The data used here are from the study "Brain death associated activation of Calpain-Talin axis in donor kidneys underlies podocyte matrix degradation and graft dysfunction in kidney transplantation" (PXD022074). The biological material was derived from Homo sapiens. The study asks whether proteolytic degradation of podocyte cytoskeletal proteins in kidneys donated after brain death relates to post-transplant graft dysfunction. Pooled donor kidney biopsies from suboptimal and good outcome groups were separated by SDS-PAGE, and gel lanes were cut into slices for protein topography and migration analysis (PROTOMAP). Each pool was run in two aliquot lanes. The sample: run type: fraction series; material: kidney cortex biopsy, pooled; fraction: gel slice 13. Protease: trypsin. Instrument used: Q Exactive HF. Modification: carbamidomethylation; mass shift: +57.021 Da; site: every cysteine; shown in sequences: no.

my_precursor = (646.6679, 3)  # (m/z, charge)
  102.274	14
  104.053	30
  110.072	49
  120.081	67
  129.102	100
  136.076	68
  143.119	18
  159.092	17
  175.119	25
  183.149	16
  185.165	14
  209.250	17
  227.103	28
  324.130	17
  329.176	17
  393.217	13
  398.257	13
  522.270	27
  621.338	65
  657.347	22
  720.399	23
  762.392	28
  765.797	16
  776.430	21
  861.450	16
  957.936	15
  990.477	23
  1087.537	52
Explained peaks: 175.12: y1 +R; 762.39: y6; 861.45: y7 +V; 1087.54: y9 +PE; 324.13: b3 +GHE; 522.27: b5 +VV; 621.34: b6 +V; 720.40: b7 +V; 227.10: int(PE); 104.05: immonium M; 110.07: immonium H; 159.09: immonium W
Call: GHEVVVVMPEVSW[+15.9949]QLGR
Confidence: 70%
Not ruled out: anything else (prob. 30%)